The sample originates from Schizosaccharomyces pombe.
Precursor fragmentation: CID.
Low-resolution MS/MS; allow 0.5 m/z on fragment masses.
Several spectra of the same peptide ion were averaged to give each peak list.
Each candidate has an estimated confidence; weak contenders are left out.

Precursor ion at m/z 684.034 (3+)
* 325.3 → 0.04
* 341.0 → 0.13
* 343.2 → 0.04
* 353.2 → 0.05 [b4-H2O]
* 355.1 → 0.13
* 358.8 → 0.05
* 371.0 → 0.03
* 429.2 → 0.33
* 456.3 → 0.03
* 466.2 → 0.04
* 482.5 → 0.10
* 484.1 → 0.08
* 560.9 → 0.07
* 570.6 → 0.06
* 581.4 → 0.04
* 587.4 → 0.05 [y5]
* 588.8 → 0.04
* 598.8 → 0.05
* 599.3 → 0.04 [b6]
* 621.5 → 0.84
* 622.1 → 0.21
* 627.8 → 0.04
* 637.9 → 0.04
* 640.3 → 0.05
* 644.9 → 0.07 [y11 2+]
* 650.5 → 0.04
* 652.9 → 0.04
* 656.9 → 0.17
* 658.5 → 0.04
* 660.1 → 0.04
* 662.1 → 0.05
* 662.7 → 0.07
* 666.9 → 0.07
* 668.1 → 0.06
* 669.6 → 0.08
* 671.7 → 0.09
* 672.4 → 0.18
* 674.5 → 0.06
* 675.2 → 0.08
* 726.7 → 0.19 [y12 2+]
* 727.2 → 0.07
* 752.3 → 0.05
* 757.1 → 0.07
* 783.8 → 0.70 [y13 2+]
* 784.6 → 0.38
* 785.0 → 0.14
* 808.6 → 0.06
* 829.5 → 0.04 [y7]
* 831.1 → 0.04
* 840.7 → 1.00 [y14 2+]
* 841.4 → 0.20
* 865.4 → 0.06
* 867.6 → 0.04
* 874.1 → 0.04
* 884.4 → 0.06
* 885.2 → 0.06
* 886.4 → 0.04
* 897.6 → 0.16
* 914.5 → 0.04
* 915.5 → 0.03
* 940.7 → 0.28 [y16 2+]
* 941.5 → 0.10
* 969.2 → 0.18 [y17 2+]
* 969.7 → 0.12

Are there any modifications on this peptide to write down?
Yes, the peptide has oxidation on M8.

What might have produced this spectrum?
LGSLIDYM[Oxidation]AQIIEKPSQK (secure, 99%)

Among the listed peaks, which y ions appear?
y5, y7, y11, y12, y13, y14, y16 and y17.

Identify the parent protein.
Ubiquitin-related modifier 1 (urm1, Q9P3U9), residues 33 to 50.

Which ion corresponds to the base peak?
m/z 840.7 is labelled y14 2+, which refers to the last 14 residues (IDYMAQIIEKPSQK), charge 2+.